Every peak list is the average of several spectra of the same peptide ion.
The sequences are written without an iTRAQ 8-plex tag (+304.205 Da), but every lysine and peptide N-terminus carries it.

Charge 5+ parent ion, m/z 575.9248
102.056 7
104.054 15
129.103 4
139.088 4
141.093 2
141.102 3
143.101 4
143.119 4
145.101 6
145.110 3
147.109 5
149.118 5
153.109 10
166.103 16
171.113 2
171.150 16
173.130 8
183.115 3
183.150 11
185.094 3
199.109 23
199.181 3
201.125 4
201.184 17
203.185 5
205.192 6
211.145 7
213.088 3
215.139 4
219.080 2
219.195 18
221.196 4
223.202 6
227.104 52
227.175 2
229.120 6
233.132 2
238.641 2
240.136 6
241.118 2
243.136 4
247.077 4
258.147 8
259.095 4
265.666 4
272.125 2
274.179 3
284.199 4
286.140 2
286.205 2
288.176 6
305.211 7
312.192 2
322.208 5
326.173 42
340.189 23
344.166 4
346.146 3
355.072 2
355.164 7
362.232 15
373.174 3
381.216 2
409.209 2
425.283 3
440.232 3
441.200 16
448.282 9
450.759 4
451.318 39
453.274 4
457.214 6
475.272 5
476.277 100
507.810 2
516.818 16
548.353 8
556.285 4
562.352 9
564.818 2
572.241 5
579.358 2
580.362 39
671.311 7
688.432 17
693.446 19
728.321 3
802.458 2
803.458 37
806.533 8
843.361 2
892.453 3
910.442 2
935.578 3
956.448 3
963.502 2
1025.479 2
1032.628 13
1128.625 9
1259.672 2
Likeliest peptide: GNVIDPLDMVDGISLPELLEK (prob. 99%)
Modifications: only the fixed ones
Molecular formula: C114[13C]14H215N29[15N]2O40S
Calculated monoisotopic mass: 2874.5874 Da
Share of listed intensity explained: 56%
From protein: Valine--tRNA ligase (valS, P07118)
Location: 560-580
Organism: Escherichia coli
Matched peaks: 451.318 -> y1, 580.362 -> y2, 693.446 -> y3, 806.533 -> y4, 935.578 -> y5, 1032.628 -> y6, 516.818 -> y6²⁺, 362.232 -> b1, 476.277 -> b2, 688.432 -> b4, 803.458 -> b5, 1128.625 -> b8, 1259.672 -> b9, 562.352 -> y2-H2O, 507.810 -> y6-H2O²⁺, 448.282 -> a2, 240.136 -> internal-GIS-H2O, 258.147 -> internal-GIS, 272.125 -> internal-VDG, 286.140 -> internal-DGI, 326.173 -> internal-IDP, 340.189 -> internal-LPE, 346.146 -> internal-DMV, 373.174 -> internal-DGIS, 441.200 -> internal-DPLD, 453.274 -> internal-LPEL, 457.214 -> internal-PLDM, 556.285 -> internal-PLDMV, 671.311 -> internal-PLDMVD, 102.056 -> Imm-E, 104.054 -> Imm-M, 305.211 -> cleaved tag

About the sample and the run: The sample under study is from Escherichia coli. Peptides were fragmented with HCD.